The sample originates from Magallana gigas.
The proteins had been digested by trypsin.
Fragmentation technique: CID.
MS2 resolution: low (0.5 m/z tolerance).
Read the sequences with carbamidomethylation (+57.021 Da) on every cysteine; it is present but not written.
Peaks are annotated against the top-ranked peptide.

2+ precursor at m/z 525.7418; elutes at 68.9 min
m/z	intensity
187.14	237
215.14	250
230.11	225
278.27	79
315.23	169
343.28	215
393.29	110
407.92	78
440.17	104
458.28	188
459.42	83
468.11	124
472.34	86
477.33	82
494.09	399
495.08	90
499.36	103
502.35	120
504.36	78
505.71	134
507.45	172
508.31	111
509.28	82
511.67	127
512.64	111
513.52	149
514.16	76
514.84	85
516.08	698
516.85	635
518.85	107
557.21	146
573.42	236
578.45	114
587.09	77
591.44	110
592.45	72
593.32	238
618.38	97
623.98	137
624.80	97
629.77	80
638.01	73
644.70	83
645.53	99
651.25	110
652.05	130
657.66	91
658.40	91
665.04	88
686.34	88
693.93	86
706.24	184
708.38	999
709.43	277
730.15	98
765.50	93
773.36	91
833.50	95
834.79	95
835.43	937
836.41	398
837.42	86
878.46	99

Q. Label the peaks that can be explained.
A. 278.27 -> y(2) +MK, 393.29 -> y(3) +D, 494.09 -> y(4) +T, 593.32 -> y(5) +V, 708.38 -> y(6) +D, 878.46 -> y(8) +GL, 230.11 -> b(3) +DGG, 343.28 -> b(4) +L, 458.28 -> b(5) +D, 557.21 -> b(6) +V, 658.40 -> b(7) +T, 773.36 -> b(8) +D, 315.23 -> a(4), 495.08 -> y(4) 13C, 709.43 -> y(6) 13C

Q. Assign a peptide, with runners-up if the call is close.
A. DGGLDVTDMK (0.99)

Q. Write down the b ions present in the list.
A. b3, b4, b5, b6, b7 and b8.

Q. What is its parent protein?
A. E3 ubiquitin-protein ligase TRIM33 (CGI_10011327, K1QB30), residues 447 to 456 (not unique: other genes encoding it, 4).

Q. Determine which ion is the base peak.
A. m/z 708.38: y(6), the last 6 residues (DVTDMK), charge 1+.

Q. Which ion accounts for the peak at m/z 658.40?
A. The identity of the m/z 658.40 peak is b(7): the first 7 residues (DGGLDVT), charge 1+.